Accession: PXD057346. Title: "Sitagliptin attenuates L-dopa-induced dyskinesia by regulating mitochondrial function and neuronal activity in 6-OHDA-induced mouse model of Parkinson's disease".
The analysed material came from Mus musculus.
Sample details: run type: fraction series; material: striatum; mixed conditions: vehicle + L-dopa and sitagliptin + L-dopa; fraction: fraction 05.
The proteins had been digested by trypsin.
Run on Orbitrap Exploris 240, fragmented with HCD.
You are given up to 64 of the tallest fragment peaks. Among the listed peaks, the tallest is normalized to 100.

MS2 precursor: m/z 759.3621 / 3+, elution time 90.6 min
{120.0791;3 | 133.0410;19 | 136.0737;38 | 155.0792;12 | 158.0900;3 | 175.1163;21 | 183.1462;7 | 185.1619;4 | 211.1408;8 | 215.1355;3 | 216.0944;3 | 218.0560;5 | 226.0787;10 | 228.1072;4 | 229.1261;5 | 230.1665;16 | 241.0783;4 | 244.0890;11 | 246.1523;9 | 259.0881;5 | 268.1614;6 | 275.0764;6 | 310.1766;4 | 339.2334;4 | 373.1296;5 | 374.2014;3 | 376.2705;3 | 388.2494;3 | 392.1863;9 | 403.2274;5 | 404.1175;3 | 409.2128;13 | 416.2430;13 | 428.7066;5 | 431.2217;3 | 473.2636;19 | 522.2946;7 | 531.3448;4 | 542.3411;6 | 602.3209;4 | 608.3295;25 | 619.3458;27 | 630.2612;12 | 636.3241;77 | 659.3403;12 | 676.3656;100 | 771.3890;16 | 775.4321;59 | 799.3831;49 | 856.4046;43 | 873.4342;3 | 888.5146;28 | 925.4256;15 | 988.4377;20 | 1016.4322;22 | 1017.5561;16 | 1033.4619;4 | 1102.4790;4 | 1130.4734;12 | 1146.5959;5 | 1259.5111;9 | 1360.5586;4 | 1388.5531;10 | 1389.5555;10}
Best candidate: [TMT6plex]-WGYYGC[Carbamidomethyl]NEELVGPLYAR
Estimated confidence: 99%
Modifications: a TMT 6/10/11-plex tag on the N-terminus and carbamidomethylation on C6
Precursor error: -12.7 ppm
Matched intensity: 92%
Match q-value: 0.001
Taxon: Mus musculus
Neutral mass: 2275.064 Da
Cleavage: one end was not made by the enzyme
What each peak is: 133.04: imm(C(cam)), 136.07: imm(Y), 155.08: internal GP, 158.09: y1-NH3, 175.12: y1, 183.15: internal PL-CO, 211.14: internal PL, 216.09: internal NE-CO, 218.06: internal GC[Carbamidomethyl], 226.08: internal NE-H2O, 229.13: y2-NH3, 230.17: whole tag, 241.08: internal EE-H2O, 244.09: internal NE, 246.15: y2, 259.09: internal EE, 268.16: internal GPL, 275.08: internal C[Carbamidomethyl]N, 310.18: y5^2+, 373.13: internal NEE, 374.20: internal PLY, 388.25: a1, 392.19: y3-NH3, 404.12: internal C[Carbamidomethyl]NE, 409.21: y3, 416.24: b1, 431.22: internal GPLY, 473.26: b2, 522.29: y4, 602.32: y5-NH3, 608.33: a3, 619.35: y5, 636.32: b3, 659.34: y6-NH3, 676.37: y6, 771.39: a4, 775.43: y7, 799.38: b4, 856.40: b5, 888.51: y8, 988.44: a6, 1016.43: b6, 1017.56: y9, 1102.48: a7, 1130.47: b7, 1146.60: y10, 1259.51: b8, 1360.56: a9, 1388.55: b9, 1389.56: b9 M+1